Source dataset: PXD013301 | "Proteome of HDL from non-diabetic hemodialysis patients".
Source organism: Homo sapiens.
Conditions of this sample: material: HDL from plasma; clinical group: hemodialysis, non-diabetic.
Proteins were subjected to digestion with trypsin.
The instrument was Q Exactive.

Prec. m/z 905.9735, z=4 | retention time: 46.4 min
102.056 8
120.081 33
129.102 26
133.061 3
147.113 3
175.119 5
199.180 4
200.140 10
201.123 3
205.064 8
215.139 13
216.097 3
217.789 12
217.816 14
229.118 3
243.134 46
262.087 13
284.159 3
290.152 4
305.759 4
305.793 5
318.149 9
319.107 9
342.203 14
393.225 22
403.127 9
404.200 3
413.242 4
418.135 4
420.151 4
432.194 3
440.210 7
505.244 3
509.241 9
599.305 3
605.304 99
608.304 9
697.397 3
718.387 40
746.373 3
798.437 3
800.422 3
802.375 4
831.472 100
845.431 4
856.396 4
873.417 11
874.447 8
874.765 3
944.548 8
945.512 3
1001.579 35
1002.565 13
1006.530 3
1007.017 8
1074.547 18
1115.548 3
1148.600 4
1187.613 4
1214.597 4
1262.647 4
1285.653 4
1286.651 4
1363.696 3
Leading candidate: LEVANM[Oxidation]QAELVAKPSVSVEFVTNM[Oxidation]GIIIPDFAR
Confidence in the match: 0.99
Error: +0.5 ppm
Share of listed intensity explained: 74%
Backbone bonds with an ion: 19 of 32
Species: Homo sapiens
Explained peaks: 175.119 y(1); 393.225 y(3); 605.304 y(5); 718.387 y(6); 831.472 y(7); 944.548 y(8); 1001.579 y(9); 1148.600 y(10); 1262.647 y(11); 1363.696 y(12); 243.134 b(2); 342.203 b(3); 413.242 b(4); 802.375 b(7); 873.417 b(8); 1115.548 b(10); 1214.597 b(11); 1285.653 b(12); 1006.530 b(19)(2+); 856.396 b(8)-17; 215.139 a(2); 200.140 int. AK; 201.123 int. VT; 205.064 int. M[Oxidation]G; 216.097 int. TN; 229.118 int. EV; 262.087 int. NM[Oxidation]; 284.159 int. PSV; 318.149 int. M[Oxidation]GI; 319.107 int. NM[Oxidation]G; 432.194 int. VANM[Oxidation]; 599.305 int. PSVSVE; 102.056 immonium E; 120.081 immonium F; 1286.651 b(12) iso1